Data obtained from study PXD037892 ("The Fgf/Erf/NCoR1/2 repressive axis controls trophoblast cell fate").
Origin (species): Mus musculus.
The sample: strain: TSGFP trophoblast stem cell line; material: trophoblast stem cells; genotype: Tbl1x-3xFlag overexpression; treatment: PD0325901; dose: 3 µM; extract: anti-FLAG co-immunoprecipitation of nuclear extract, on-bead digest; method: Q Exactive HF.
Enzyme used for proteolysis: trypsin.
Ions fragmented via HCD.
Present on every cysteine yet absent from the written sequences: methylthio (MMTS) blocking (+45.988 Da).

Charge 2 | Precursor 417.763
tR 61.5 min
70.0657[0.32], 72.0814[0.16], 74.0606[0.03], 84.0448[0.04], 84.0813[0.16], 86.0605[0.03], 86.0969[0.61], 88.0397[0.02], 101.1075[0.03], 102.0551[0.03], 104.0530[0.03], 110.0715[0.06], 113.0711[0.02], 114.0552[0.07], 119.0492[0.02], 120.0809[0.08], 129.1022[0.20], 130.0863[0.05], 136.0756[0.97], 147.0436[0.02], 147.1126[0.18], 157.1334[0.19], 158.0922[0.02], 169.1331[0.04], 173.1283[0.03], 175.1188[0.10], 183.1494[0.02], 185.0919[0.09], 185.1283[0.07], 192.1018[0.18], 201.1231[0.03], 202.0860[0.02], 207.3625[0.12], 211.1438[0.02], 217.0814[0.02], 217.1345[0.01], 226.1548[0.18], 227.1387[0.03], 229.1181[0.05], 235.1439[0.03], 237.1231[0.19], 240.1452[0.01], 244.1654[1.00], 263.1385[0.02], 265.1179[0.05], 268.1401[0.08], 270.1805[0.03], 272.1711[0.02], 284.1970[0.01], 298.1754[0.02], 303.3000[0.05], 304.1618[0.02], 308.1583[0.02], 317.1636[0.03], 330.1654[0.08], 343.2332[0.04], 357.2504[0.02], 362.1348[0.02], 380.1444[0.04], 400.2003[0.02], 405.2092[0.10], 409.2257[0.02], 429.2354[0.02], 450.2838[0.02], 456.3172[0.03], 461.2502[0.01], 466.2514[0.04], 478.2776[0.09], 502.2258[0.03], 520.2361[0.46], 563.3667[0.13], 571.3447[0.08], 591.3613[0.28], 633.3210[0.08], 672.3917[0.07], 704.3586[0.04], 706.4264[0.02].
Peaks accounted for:
147.1126 → y1
244.1654 → y2
357.2504 → y3
284.1970 → y5++
268.1401 → b2
478.2776 → b4
591.3613 → b5
129.1022 → y1-H2O
130.0863 → y1-NH3
226.1548 → y2-H2O
227.1387 → y2-NH3
461.2502 → b4-NH3
84.0448 → a1
240.1452 → a2
450.2838 → a4
563.3667 → a5
70.0657 → imm. P
84.0813 → imm. K-NH3
86.0969 → imm. L/I
101.1075 → imm. K
Leading candidate: (pyro)-QRPLLPK (0.95)
Theoretical neutral mass: 833.5123 Da; Explained intensity: 45%; Backbone bonds with an ion: 4 of 6; Protein: Protein kinase C binding protein 1 (Zmynd8, Q80Y82); Organism: Mus musculus; Precursor neutral mass: 833.511 Da
Further peaks fit a co-eluting peptide: YTDLVPK (2+), giving b2 265.1179, y3 343.2332, b3 380.1444, y4 456.3172, y5 571.3447, y6 672.3917